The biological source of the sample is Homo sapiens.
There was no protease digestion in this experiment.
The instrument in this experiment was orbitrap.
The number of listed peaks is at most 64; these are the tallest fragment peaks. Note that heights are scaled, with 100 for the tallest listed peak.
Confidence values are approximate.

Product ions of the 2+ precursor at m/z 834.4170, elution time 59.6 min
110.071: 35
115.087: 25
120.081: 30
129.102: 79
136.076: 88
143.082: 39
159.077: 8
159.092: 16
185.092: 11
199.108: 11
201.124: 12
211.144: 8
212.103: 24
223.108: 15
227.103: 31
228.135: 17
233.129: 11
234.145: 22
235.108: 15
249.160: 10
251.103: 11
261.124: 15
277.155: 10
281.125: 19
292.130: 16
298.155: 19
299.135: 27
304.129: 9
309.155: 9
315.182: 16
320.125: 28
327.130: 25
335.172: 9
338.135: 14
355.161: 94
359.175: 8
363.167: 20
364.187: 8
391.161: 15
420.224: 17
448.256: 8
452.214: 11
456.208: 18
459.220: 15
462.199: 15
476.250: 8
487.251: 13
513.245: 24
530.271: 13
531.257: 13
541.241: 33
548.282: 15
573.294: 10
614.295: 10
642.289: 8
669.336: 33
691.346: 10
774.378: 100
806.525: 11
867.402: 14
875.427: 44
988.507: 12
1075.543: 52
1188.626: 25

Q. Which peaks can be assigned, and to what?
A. [(234.145, "y2 +KS"), (420.224, "y3 +W"), (548.282, "y4 +Q"), (774.378, "y6 +PE"), (875.427, "y7 +T"), (988.507, "y8 +L"), (1075.543, "y9 +S"), (1188.626, "y10 +L"), (143.082, "b2 +AA"), (530.271, "y4-H2O"), (531.257, "y4-NH3"), (212.103, "b3-H2O"), (299.135, "b4-H2O"), (462.199, "b5-H2O"), (115.087, "a2"), (320.125, "SSY-H2O internal"), (338.135, "SSY internal"), (355.161, "PEQ internal"), (364.187, "SYL internal"), (456.208, "TPEQ internal"), (541.241, "PEQW internal"), (669.336, "PEQWK internal"), (136.076, "imm. Y"), (159.092, "imm. W")]

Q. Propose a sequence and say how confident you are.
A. AASSYLSLTPEQWKS [99%]

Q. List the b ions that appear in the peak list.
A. b2.

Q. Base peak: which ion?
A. It is y6 at m/z 774.378: the last 6 residues (PEQWKS), charge 1+.

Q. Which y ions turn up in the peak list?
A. y2, y3, y4, y6, y7, y8, y9 and y10.